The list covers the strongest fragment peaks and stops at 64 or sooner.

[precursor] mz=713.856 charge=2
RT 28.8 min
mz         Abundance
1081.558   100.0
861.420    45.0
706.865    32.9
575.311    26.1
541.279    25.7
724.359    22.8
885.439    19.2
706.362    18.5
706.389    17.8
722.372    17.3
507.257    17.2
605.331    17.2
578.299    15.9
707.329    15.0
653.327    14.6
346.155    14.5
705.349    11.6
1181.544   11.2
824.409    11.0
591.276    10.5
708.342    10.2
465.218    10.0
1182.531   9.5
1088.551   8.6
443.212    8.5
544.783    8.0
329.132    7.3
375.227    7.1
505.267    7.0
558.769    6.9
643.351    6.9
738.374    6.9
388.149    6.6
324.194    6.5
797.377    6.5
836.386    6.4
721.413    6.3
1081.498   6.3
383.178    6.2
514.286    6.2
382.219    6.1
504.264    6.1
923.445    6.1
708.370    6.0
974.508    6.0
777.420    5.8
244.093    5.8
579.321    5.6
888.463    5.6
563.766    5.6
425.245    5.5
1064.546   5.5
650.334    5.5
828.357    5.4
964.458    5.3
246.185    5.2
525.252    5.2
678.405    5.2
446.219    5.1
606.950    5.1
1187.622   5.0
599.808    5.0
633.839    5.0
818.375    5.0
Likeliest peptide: CNKPVYFAEEVK, confident, 99%
Elemental formula: C65H99N15O19S | Calculated monoisotopic mass: 1425.6962 Da | Matched intensity: 43% | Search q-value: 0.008
Peak identities: 246.185: y2 | 375.227: y3 | 504.264: y4 | 575.311: y5 | 722.372: y6 | 885.439: y7 | 1081.558: y9 | 541.279: y9^2+ | 605.331: y10^2+ | 346.155: b3 | 443.212: b4 | 705.349: b6 | 923.445: b8 | 1181.544: b10 | 591.276: b10^2+ | 1064.546: y9-NH3 | 329.132: b3-NH3 | 525.252: b5-NH3 | 578.299: int PVYFA

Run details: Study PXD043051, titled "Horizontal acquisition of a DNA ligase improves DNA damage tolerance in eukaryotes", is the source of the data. The sample comes from Adineta vaga. Experimental condition: material: whole animal soluble protein extract. Digestion: trypsin. Run on timsTOF Pro.